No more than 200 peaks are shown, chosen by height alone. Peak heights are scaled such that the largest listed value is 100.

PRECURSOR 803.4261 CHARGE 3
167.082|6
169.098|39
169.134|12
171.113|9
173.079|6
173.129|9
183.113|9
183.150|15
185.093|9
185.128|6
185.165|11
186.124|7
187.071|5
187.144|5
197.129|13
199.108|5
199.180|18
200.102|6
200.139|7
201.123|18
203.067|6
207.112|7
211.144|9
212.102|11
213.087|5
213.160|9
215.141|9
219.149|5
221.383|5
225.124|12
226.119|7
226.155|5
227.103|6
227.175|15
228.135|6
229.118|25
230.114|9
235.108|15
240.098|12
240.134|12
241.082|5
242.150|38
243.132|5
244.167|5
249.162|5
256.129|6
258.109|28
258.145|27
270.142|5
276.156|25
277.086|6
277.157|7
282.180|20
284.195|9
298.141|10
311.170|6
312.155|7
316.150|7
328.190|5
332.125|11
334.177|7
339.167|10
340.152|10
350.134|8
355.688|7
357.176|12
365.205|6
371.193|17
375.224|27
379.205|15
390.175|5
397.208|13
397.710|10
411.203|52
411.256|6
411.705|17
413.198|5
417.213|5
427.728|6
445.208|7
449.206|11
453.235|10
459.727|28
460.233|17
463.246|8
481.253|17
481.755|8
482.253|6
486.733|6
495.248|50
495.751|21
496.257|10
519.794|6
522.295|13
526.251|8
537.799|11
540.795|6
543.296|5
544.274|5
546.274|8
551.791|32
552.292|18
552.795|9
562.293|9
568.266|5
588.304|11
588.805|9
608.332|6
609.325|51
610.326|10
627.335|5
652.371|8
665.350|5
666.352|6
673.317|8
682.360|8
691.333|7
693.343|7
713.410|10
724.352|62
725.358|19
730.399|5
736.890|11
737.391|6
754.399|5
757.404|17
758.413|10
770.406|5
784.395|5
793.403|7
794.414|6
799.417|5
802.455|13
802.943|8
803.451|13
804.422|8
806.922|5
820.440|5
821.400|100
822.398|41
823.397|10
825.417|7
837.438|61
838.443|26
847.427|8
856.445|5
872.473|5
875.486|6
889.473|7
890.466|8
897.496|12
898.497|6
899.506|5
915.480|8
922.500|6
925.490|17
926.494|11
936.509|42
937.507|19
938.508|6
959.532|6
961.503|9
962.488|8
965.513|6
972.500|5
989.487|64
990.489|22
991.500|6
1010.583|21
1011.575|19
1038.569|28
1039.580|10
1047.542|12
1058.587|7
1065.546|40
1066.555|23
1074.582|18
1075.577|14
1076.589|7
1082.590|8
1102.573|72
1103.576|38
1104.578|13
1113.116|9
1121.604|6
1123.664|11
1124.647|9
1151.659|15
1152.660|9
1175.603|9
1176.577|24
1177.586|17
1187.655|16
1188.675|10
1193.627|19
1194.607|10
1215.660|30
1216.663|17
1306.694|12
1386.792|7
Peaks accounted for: y2 +EK at 276.156, y3 +V at 375.224, y4 +F at 522.295, y5 +S at 609.325, y6 +D at 724.352, y7 +I at 837.438, y8 +V at 936.509, y9 +E at 1065.546, y11 +LQ at 1306.694, b2 +M[Oxidation]E at 277.086, b3 +I at 390.175, b4 +R at 546.274, b5 +F at 693.343, b6 +Q at 821.400, b6^2 at 411.203, b7^2 +P at 459.727, b8 +A at 989.487, b8^2 at 495.248, b9 +L at 1102.573, b9^2 at 551.791, b10 +L at 1215.660, b10^2 at 608.332, b12^2 +QE at 736.890, y2-H2O at 258.145, y9-H2O at 1047.542, y10-H2O at 1175.603, y10-NH3 at 1176.577, y10-H2O^2 at 588.304, b2-CH4SO at 213.087, b6-CH4SO at 757.404, b8-CH4SO at 925.490, b8-NH3^2 at 486.733, b9-CH4SO at 1038.569, b10-CH4SO at 1151.659, a5 at 665.350, a6 at 793.403, a9 at 1074.582, int(PA) at 169.098, int(AL) at 185.128, int(VI-CO) at 185.165, int(LL-CO) at 199.180, int(EV-CO) at 201.123, int(DS) at 203.067, int(SF-CO) at 207.112, int(VI) at 213.160, int(EI-CO) at 215.141, int(EI-H2O) at 225.124, int(QP) at 226.119, int(LL) at 227.175, int(EV) at 229.118, int(QE-CO) at 230.114, int(SF) at 235.108, int(QE-H2O) at 240.098, int(LQ) at 242.150, int(EI) at 243.132, int(QE) at 258.109, int(PAL) at 282.180, int(IDS-H2O) at 298.141, int(IDS) at 316.150, int(VID) at 328.190, int(DSF-H2O) at 332.125, int(SFV) at 334.177, int(QEV-H2O) at 339.167, int(DSF) at 350.134, int(QEV) at 357.176, int(LQE) at 371.193, int(DSFV) at 449.206, int(PALLQE) at 652.371, y2 isotope at 277.157, b6^2 isotope at 411.705, b7^2 isotope at 460.233, b8^2 isotope at 495.751, b8^2 2nd isotope at 496.257, b9^2 isotope at 552.292, b9^2 2nd isotope at 552.795, y10-H2O^2 isotope at 588.805, y5 isotope at 610.326, y6 isotope at 725.358, b12^2 isotope at 737.391, b6-CH4SO isotope at 758.413, a6 isotope at 794.414, b6 isotope at 822.398, b6 2nd isotope at 823.397, y7 isotope at 838.443, b8-CH4SO isotope at 926.494, y8 isotope at 937.507, y8 2nd isotope at 938.508, b8 isotope at 990.489, b8 2nd isotope at 991.500, b9-CH4SO isotope at 1039.580, y9 isotope at 1066.555, a9 isotope at 1075.577, a9 2nd isotope at 1076.589, b9 isotope at 1103.576, b9 2nd isotope at 1104.578, b10-CH4SO isotope at 1152.660, y10-NH3 isotope at 1177.586, b10 isotope at 1216.663
Top hit: M[Oxidation]EIRFQPALLQEVIDSFVEK
How sure: 99%
Elemental formula: C109H174N26O33S | Calculated mass: 2407.2457 Da | Precursor mass error: +4.5 ppm | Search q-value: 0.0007 | Source protein: Uncharacterized protein (NITMOv2_3627, A0A0K2GGQ6) | Residues: 1-20 | Taxon: Nitrospira moscoviensis | Neutral mass: 2407.256 Da

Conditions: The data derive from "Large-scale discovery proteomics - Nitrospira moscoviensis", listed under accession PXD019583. Species of origin: Nitrospira moscoviensis. Sample conditions: strain: M-1; genome: NZ_CP011801.1; material: cells; medium: NOB mineral salts medium with nitrite; setting: membrane bioreactor, steady state; extract: membrane protein fraction (DDM solubilised). Proteolysis: trypsin. The mass spectrometer was Q Exactive.